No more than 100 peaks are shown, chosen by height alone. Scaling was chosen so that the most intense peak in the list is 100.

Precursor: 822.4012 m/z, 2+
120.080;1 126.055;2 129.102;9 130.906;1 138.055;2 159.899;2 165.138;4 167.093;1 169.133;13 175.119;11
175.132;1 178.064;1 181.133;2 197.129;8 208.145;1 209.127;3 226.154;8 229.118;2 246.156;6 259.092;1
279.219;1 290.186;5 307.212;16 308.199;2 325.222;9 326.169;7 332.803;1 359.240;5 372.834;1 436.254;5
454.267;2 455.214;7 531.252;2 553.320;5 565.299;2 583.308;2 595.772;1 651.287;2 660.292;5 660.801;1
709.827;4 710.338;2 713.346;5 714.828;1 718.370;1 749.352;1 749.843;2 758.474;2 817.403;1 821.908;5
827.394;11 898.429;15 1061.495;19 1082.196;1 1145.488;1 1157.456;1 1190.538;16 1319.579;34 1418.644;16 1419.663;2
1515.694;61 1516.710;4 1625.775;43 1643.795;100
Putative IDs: {"KPVEEYANC(+57.02)H(+57.02)LAR": "90%"}
Calculated monoisotopic mass: 1642.7886 Da | Matched intensity: 81% | Cleavages seen: 12 of 12 | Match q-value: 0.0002 | Neutral mass: 1642.788 Da | Stretches of unproven order: none
Peak labels: PV-CO internal 169.133, y1 175.119, PV internal 197.129, b2-H2O 208.145, b2-NH3 209.127, b2 226.154, VE internal 229.118, y2 246.156, EE internal 259.092, b3-H2O 307.212, b3-NH3 308.199, b3 325.222, PVE internal 326.169, y3 359.240, b4-H2O 436.254, b4 454.267, PVEE internal 455.214, y8++ 531.252, y4 553.320, b5-H2O 565.299, b5 583.308, y9++ 595.772, y10-H2O++ 651.287, y10++ 660.292, y11++ 709.827, y5 713.346, y12-H2O++ 749.352, y12-NH3++ 749.843, b7 817.403, y6 827.394, y7 898.429, y8 1061.495, y9 1190.538, y10 1319.579, y11 1418.644, y12 1515.694, y12 isotope 1516.710, prec 1643.795

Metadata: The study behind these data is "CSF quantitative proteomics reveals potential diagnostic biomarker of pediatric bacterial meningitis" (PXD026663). Sample species: Homo sapiens. Experimental condition: material: cerebrospinal fluid. Cleavage enzyme: trypsin. Mass spectrometer used: Q Exactive. Note that fragments of known charge are reported as if singly charged.